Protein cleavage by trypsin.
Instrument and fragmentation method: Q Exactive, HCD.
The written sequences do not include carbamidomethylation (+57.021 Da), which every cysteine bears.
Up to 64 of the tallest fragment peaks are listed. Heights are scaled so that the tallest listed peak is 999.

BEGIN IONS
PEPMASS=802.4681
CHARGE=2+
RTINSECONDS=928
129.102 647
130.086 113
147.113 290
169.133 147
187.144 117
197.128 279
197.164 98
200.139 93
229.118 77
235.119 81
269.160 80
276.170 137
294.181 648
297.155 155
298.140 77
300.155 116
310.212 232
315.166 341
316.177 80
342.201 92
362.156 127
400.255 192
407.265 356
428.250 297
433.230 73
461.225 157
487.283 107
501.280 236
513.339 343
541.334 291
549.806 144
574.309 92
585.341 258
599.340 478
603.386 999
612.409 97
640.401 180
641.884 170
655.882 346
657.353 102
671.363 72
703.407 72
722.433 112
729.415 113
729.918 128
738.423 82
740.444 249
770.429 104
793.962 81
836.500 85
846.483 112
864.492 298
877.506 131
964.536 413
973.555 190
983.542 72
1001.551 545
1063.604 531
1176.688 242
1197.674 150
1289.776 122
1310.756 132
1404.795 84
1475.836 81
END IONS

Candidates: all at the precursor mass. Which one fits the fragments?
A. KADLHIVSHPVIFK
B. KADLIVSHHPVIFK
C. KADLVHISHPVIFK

KADLIVSHHPVIFK, labeled B.

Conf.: 0.99
Assignments:
129.102 → y1-H2O
130.086 → y1-NH3
147.113 → y1
169.133 → int(PV-CO)
197.128 → int(PV)
200.139 → b2
229.118 → int(DL)
235.119 → int(HP)
276.170 → y2-H2O
294.181 → y2
297.155 → b3-H2O
298.140 → b3-NH3
300.155 → int(ADL)
310.212 → int(PVI)
315.166 → b3
342.201 → int(DLI)
362.156 → int(SHH)
400.255 → a4
407.265 → y3
428.250 → b4
461.225 → int(VSHH)
501.280 → b9++
513.339 → a5
541.334 → b5
549.806 → b10++
599.340 → b11++
603.386 → y5
612.409 → a6
640.401 → b6
655.882 → b12++
729.415 → b13++
729.918 → b13++ M+1
738.423 → y13++
740.444 → y6
793.962 → p-NH3++
836.500 → a8
846.483 → b8-H2O
864.492 → b8
877.506 → y7
964.536 → y8
973.555 → a9
983.542 → b9-H2O
1001.551 → b9
1063.604 → y9
1176.688 → y10
1197.674 → b11
1289.776 → y11
1310.756 → b12
1404.795 → y12
1475.836 → y13